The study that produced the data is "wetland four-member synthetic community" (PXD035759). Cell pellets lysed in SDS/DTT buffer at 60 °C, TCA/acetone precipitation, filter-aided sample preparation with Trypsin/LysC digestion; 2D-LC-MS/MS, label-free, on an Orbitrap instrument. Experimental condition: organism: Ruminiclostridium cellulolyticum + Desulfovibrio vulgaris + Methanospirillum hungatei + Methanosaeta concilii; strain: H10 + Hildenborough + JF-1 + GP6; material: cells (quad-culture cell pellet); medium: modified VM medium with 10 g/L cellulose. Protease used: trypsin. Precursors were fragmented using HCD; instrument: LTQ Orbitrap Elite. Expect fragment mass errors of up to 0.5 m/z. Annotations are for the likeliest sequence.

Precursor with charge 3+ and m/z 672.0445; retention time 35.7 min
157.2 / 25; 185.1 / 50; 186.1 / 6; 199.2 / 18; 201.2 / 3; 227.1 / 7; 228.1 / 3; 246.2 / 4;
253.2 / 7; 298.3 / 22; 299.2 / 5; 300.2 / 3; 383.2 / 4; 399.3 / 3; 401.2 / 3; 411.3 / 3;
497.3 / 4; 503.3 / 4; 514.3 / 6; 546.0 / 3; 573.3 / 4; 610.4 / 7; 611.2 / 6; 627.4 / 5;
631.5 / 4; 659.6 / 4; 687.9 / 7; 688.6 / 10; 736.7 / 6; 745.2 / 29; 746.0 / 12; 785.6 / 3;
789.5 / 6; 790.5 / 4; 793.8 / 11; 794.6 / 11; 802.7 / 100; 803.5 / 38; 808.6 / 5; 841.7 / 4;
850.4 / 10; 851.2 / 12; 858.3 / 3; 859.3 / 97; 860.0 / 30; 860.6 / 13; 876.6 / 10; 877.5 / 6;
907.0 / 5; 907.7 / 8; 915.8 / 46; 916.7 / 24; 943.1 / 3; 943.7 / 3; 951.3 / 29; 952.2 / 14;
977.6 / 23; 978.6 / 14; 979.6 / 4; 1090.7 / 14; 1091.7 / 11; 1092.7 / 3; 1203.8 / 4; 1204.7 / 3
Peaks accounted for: 246.2 [y2], 503.3 [y4], 631.5 [y5], 789.5 [y7], 876.6 [y8], 977.6 [y9], 1090.7 [y10], 546.0 [y10++], 1203.8 [y11], 659.6 [y12++], 687.9 [y13++], 745.2 [y14++], 802.7 [y15++], 859.3 [y16++], 915.8 [y17++], 951.3 [y18++], 185.1 [b2], 298.3 [b3], 411.3 [b4], 157.2 [a2], 790.5 [y7 13C], 877.5 [y8 13C], 978.6 [y9 13C], 1091.7 [y10 13C], 1204.7 [y11 13C]
Leading candidate: IAIIDNGNLLTSGTKEQVK
Estimated confidence: very strong, 99%
Mods: none | Matched intensity: 62% | Cleavages seen: 15 of 18 | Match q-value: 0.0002 | Observed mass: 2013.112 Da | Order not shown by the fragments: G13-T14, E16-Q17, V18-K19